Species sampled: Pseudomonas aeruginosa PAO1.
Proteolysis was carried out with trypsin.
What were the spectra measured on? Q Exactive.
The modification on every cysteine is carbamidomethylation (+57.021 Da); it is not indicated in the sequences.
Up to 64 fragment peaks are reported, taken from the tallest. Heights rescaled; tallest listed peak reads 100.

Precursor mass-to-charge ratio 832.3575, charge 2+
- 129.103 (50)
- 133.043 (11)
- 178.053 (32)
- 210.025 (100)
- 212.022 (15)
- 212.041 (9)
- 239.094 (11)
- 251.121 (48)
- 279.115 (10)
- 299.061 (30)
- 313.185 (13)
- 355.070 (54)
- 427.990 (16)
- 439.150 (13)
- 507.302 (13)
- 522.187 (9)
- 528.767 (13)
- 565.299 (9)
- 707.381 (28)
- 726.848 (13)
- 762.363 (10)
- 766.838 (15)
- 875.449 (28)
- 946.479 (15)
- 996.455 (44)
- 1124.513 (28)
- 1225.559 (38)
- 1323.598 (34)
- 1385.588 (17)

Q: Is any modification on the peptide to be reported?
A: Negative.

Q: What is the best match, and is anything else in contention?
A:
- MFCTQCEAEGFRK	99%

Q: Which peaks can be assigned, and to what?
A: 129.103 = y1-18, 133.043 = Imm-C(cam), 251.121 = a2, 279.115 = b2, 439.150 = b3, 507.302 = y4, 522.187 = b4-18, 707.381 = y6, 766.838 = y12^2, 996.455 = y8, 1124.513 = y9, 1225.559 = y10, 1385.588 = y11

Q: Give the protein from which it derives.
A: Aminopeptidase N (pepN, Q9HZC5), residues 121 to 133.

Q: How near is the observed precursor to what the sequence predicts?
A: Error +3.1 ppm vs. calculated m/z 832.3549.

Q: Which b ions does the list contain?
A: b2 and b3.